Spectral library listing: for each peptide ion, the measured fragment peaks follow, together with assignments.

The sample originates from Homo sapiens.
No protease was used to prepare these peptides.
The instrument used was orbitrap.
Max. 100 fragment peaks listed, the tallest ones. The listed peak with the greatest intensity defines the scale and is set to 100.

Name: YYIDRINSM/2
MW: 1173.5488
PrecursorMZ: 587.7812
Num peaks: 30
81.9552 3
86.0973 25 L/I immonium
95.2077 3
96.3744 3
120.0810 7
129.1024 7
131.5139 3
136.0760 100 Y immonium
150.0586 8 y1
182.7395 4
200.1400 14
209.0359 9
209.0478 14
209.0792 3
224.1477 3
237.0914 6 y2
257.3167 3
277.0637 4
299.1392 61 a2
327.1351 8 b2
490.2793 7
560.3375 16
561.3522 55
620.3221 5 y5
735.3472 27 y6
760.1530 6
816.0195 6
848.4314 98 y7
910.4767 5
1011.4891 11 y8
Posterior probability: 0.99

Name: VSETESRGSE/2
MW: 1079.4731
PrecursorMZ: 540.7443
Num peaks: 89
76.5781 2
84.0451 5 E-H2O immonium
84.0815 8
84.2806 2
87.0446 4
87.9369 1
90.5329 1
94.8054 2
95.6369 1
102.0555 14 E immonium
106.9257 2
110.0717 3
111.0917 2
116.7882 2
121.4152 2
129.1025 15
131.5170 2
135.8814 2
139.0728 3
139.3422 1
141.1026 2
142.0863 2
142.6048 2
148.0606 9 y1
148.7191 2
152.1654 2
156.0765 3
159.1131 31 a2
168.3223 2
169.0973 15 b2-H2O
171.7056 2
172.6316 2
178.3452 2
187.1084 27 b2
188.0741 2
189.0871 7
199.0715 2
208.4901 2
209.5370 3
209.5508 4
209.5616 2
209.9580 3
209.9699 3
213.0869 2 int(ET-H2O)
217.0822 10 y2-H2O
231.0982 2 int(ET)
233.2479 2
235.0926 3 y2
238.0842 51
282.1511 2
284.2704 2
298.1400 13 b3-H2O
351.1078 2
383.1721 3 y7^2+
400.9156 2
401.0262 2
402.8265 2
414.5405 2
420.1185 9
420.6788 2
425.4994 2
429.6853 3
444.0762 1
445.6700 2
448.2164 4 y4
455.7946 2
469.2185 4
473.2000 3
482.2052 8 y9-H2O^2+
487.0110 2
487.0588 4
487.1939 4
487.2290 4
505.0204 3
505.2409 6
523.2479 8
524.0048 3
532.2900 3
535.2487 41 y5
559.2622 3
564.9414 3
664.2910 32 y6
765.3389 100 y7
876.3670 9 y8-H2O
886.1417 4
894.3823 70 y8
963.4012 10 y9-H2O
964.3905 3 y9-NH3
981.4163 75 y9
Posterior probability: 0.99